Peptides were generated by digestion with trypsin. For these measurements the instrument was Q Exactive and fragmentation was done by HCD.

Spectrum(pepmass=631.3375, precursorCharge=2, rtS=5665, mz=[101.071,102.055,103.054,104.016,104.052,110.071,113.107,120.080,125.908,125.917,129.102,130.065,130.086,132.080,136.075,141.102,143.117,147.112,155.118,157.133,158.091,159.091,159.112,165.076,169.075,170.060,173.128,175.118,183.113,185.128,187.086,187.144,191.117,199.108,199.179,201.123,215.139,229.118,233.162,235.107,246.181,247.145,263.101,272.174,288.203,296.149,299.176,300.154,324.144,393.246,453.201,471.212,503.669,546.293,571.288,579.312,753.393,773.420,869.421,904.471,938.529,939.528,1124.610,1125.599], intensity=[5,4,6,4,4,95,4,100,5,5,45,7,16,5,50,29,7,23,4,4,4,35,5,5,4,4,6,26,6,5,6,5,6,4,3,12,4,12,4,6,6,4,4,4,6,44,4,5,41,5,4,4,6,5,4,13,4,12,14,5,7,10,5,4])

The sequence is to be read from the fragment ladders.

From precursor m/z 631.3375 and charge 2+, the neutral mass comes to 1260.660 Da.

y ions, from the C-terminus, starting at water plus a proton (19.018):
y1 147.112: +128.094 = K
y2 246.181: +99.069 = V
y3 393.246: +147.065 = F
y ion 579.312: +186.066 = possibly W, or A + D, or E + G (order not shown)
y ion 938.529: +359.217 = an unresolved gap
y ion 1124.610: +186.081 = W
The whole peptide (MH+) lies 137.06 above the last y ion, matching H

The b-ion series, read from the N-terminus, with a start of 1.007 (one proton):
b2 324.144: +323.137 = possibly H + W (order not shown)
b3 471.212: +147.068 = F
b ion 869.421: +398.209 = an unresolved gap
What remains between the final b ion and the whole peptide (MH+, less water)? 374.24 = an unresolved gap

From b 471.212, y 579.312 and the neutral mass: 212.15 = possibly L/I + V (order not shown)

Combined: HWF[212.15 Da][186.066 Da]FVK. These steps give only the mass of each gap.

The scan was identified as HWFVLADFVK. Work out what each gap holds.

The gap of 212.15 is VL, calculated 212.152.
The gap of 186.066 is AD, calculated 186.064.
The whole peptide comes to 1260.666 Da, against 1260.660 measured.

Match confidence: 0.99
Identified fragments:
mz,ion
120.080,imm(F)
110.071,imm(H)
129.102,y1-H2O+
296.149,a2+
324.144,b2+
159.091,imm(W)
147.112,y1+
130.086,y1-NH3+
869.421,b7+
579.312,y5+
938.529,y8+
235.107,internal-DF-CO
246.181,y2+
393.246,y3+
300.154,internal-LAD
185.128,internal-LA
1124.610,y9+
471.212,b3+
157.133,internal-LA-CO
453.201,b3-H2O+
247.145,internal-FV
263.101,internal-DF